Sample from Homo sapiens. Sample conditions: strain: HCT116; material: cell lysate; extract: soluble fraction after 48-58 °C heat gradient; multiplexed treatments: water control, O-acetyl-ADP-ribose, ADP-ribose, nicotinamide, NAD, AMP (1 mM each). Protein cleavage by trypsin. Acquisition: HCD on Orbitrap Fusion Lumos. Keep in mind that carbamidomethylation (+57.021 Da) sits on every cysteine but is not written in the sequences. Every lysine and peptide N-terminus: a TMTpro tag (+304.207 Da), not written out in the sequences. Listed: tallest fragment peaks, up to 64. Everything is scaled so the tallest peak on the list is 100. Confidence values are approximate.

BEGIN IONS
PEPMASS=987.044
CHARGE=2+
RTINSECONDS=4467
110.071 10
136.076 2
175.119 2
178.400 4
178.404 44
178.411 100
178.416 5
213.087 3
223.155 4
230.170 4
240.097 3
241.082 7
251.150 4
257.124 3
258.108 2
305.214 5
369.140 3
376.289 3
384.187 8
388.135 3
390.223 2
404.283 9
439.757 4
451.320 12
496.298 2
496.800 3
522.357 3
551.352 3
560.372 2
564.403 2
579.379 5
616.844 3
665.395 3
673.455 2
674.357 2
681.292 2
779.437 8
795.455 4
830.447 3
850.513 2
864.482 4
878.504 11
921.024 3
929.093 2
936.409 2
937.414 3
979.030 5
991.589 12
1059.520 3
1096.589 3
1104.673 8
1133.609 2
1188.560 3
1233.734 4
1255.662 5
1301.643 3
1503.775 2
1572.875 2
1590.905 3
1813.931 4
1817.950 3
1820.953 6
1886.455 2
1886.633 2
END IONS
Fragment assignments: y3 384.19 | b1 404.28 | b2 551.35 | b3 665.40 | b4 779.44 | b5 878.50 | b6 991.59 | b7 1104.67 | b11-NH3 1572.88 | a1 376.29 | a5 850.51 | H immonium 110.07 | cleaved tag 305.21
Best match: VFNNVLLQQTQHLD
Estimated confidence: 99%
Chemical formula: C82[13C]7H142N22[15N]2O26
Theoretical neutral mass: 1972.0703 Da
Backbone bonds with an ion: 8 of 13
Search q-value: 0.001
Protein: Nck-associated protein 1 (NCKAP1, Q9Y2A7)
Position in protein: 764-777
Protein's organism: Homo sapiens
Stretches of unproven order: Q8-Q11, H12-D14